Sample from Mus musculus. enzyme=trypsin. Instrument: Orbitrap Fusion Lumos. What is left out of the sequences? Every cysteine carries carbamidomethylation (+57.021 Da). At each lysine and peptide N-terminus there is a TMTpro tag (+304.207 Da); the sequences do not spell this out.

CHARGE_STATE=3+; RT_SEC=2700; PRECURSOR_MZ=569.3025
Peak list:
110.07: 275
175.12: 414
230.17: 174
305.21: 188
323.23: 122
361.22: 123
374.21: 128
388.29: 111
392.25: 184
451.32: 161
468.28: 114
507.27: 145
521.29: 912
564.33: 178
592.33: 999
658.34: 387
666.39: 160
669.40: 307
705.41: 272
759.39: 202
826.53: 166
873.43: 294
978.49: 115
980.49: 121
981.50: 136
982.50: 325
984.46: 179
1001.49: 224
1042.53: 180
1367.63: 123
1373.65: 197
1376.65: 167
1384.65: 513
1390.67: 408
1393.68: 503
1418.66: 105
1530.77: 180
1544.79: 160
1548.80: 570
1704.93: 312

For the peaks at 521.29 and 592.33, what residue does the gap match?
Gap of 71.04 observed, consistent with residue mass 71.04 for alanine (A).

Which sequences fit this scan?
- SEAIQNTHFQAR - almost certain

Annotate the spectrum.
{"592.33": "b3", "521.29": "b2", "175.12": "y1", "658.34": "y5", "873.43": "y7", "110.07": "H immonium", "705.41": "b4", "1001.49": "y8", "759.39": "y6", "305.21": "whole tag", "392.25": "b1", "984.46": "y8-NH3", "564.33": "a3", "374.21": "y3"}